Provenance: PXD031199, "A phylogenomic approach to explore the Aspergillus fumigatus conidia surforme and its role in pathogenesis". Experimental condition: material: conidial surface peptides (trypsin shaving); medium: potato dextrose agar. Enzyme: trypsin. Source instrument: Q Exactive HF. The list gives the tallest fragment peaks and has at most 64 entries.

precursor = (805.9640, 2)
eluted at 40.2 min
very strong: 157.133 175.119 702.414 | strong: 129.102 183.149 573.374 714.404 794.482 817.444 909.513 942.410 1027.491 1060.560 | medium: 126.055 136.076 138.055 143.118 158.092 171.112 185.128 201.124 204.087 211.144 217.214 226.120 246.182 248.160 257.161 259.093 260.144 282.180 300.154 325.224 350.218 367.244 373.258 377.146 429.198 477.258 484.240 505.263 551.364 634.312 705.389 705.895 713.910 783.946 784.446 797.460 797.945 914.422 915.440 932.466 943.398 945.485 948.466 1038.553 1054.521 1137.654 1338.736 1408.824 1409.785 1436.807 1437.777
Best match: AIPIRKDDEVTVVR
Estimated confidence: 0.99
Mods: none
Error: -1.1 ppm
Matched intensity: 60%
Bond coverage: 9 of 13
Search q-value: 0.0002
Stretches of unproven order: A1-I2, I4-R5, V10-T11
Assignments:
157.133,a2+
158.092,y1-NH3+
175.119,y1+
183.149,internal-IP-CO
185.128,b2+
201.124,internal-VT
211.144,internal-IP
257.161,y2-NH3+
282.180,b3+
367.244,internal-PIR
373.258,y3+
551.364,b5+
573.374,y5+
702.414,y6+
705.389,y12-NH3++
705.895,y12-NH3++ M+1
713.910,y12++
794.482,b7+
797.460,prec-NH3++
817.444,y7+
909.513,b8+
915.440,y8-NH3+
932.466,y8+
1038.553,b9+
1060.560,y9+
1409.785,y12-NH3+
1436.807,b13+